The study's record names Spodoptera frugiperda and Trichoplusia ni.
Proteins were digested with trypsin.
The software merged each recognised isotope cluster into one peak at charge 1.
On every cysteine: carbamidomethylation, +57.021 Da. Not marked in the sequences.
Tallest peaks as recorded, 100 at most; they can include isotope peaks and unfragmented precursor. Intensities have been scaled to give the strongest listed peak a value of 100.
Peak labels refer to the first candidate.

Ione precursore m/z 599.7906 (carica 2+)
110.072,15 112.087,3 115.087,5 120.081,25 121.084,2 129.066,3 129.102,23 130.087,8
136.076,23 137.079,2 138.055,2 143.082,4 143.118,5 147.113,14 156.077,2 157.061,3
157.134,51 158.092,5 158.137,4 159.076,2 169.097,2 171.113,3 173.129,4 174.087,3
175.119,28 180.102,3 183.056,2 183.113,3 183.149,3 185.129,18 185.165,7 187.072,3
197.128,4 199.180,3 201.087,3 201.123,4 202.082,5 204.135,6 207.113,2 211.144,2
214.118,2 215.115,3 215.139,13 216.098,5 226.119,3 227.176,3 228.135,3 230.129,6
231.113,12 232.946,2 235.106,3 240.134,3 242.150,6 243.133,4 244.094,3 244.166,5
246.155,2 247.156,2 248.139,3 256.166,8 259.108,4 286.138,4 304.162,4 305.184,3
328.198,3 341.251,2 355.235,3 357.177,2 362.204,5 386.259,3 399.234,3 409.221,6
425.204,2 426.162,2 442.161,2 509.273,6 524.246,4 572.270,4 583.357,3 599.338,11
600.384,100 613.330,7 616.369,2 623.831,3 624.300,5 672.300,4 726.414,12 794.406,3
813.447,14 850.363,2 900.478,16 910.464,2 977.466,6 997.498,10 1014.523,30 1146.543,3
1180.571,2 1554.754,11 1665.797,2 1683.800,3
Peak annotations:
y1 147.113
y2 204.135
y3 305.184
y4 362.204
y5 509.273
y6 624.300
y8 794.406
y1-H2O 129.102
y1-NH3 130.087
b2-NH3 259.108
b6-H2O 672.300
a2 248.139
imm. F 120.081
imm. F 13C 121.084
Interpretation: QFEGLDFGTGK [90%]
PTMs: none
Mass error: +0.0 ppm
Bond coverage: 7 of 10
Precursor neutral mass: 1197.567 Da
Order not fixed by the main ion series: Q1-E3, G4-L5